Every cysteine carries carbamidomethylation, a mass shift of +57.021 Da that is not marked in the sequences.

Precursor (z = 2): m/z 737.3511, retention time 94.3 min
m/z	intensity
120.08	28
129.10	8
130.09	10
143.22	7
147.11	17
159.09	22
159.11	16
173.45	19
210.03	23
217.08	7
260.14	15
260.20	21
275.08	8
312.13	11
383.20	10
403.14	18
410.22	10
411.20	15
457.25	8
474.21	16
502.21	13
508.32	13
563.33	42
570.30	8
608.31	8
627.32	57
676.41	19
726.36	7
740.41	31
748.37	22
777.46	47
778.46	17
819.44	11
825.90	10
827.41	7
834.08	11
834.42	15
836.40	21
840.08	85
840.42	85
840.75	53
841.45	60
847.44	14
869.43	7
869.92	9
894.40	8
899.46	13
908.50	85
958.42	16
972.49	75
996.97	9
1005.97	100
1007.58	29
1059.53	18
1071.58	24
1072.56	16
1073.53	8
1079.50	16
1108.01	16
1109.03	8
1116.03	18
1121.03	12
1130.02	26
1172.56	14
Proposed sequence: AGGGCVMTIGEM(ox)LR(+6) (fairly high)
Monoisotopic mass: 1472.6881 Da | Error: -0.3 ppm | Order not fixed by the main ion series: A1-C5, E11-R14
What each peak is:
b(5)	403.14
a(6)	474.21
b(6)	502.21
y(5)-CH4SO	563.33
y(4)	570.30
y(5)	627.32
y(6)-CH4SO	676.41
y(6)	740.41
y(7)	841.45
y(8)-CH4SO	908.50
y(8)	972.49
y(9)	1071.58

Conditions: Derived from Homo sapiens. Proteins were proteolysed with trypsin. Mass spectrometer: Orbitrap Fusion. Fragmentation method: HCD.